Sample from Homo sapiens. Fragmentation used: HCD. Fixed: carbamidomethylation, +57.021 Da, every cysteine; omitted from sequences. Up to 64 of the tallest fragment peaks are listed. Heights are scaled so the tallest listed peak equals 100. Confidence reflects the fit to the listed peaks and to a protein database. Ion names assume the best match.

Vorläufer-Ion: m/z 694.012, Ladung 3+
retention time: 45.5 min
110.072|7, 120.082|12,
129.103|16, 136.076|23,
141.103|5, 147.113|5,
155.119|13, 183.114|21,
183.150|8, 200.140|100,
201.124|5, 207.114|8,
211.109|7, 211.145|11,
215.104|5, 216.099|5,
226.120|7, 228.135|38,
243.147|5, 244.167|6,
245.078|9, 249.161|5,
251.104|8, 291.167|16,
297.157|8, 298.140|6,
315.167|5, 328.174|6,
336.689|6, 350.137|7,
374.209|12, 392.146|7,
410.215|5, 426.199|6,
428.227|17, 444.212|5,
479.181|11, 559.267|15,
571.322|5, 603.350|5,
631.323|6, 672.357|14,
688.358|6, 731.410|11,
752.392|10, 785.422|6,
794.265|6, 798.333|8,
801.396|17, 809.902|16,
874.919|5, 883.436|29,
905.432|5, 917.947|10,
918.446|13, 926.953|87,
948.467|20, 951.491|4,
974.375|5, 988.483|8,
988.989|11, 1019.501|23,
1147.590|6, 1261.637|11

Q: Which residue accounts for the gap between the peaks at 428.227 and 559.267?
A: Delta = 131.040; match: methionine (M) (residue mass 131.040).

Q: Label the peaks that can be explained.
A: 147.11 y_1, 291.17 y_3, 428.23 y_4, 559.27 y_5, 672.36 y_6, 801.40 y_7, 948.47 y_8, 1019.50 y_9, 1147.59 y_10, 1261.64 y_11, 631.32 y_11^2, 752.39 y_13^2, 809.90 y_14^2, 883.44 y_15^2, 926.95 y_16^2, 228.14 b_2, 315.17 b_3, 129.10 y_1-18, 410.22 y_4-18, 874.92 y_15-17^2, 917.95 y_16-18^2, 918.45 y_16-17^2, 211.11 b_2-17, 297.16 b_3-18, 298.14 b_3-17, 200.14 a_2, 183.11 internal LS-18, 201.12 internal LS, 243.15 internal NK, 245.08 internal DE, 350.14 internal SFD, 392.15 internal FDE, 479.18 internal SFDE, 110.07 immonium H, 120.08 immonium F

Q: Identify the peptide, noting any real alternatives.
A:
  NLSFDEINKAFELMHSGK - 99%